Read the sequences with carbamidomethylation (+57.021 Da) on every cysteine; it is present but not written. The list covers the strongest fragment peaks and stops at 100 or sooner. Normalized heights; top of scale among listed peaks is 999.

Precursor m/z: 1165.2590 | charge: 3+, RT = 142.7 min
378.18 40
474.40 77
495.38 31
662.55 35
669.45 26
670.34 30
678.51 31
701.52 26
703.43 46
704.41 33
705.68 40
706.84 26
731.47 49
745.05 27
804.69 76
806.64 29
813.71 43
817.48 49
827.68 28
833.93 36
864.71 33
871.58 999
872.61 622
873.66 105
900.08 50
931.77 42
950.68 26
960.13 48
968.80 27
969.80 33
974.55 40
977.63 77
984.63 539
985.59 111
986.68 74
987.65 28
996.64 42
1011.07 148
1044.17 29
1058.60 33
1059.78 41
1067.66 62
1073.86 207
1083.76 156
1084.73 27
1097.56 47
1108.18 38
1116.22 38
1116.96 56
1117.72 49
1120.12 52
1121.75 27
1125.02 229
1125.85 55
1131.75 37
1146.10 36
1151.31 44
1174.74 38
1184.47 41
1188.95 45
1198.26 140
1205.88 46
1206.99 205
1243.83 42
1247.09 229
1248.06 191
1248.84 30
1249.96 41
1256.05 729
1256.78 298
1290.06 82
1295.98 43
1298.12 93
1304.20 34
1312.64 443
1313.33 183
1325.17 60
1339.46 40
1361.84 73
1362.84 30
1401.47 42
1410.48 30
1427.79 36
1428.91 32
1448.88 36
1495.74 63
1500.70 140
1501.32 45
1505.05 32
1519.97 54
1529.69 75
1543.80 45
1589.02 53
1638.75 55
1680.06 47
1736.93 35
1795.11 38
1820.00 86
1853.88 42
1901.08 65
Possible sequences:
1. [+26.0157]-KLNIPIVGIVDTNCDPDEIDYVIPANDDAIR | 35%
2. something else | 65%
Precursor neutral mass: 3492.755 Da
Fragment annotation:
y4 474.40
b4 495.38
y6 703.43
b6 705.68
b7 804.69
y8 871.58
y8 iso1 872.61
y9 984.63
y9 iso1 985.59
b10 1073.86
y10 1083.76
y10 iso1 1084.73
b20²⁺ 1125.02
b11 1188.95
b22-H2O²⁺ or b22-NH3²⁺ 1247.09
b22²⁺ 1256.05
b12 1290.06
b23²⁺ 1312.64
y12 1361.84
y12 iso1 1362.84
y27²⁺ 1500.70

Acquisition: Sample species: Staphylococcus aureus subsp. aureus str. Newman. Proteolytic enzyme: trypsin. The peptide ions were fragmented by CID. Fragment m/z values are accurate only to about 0.5.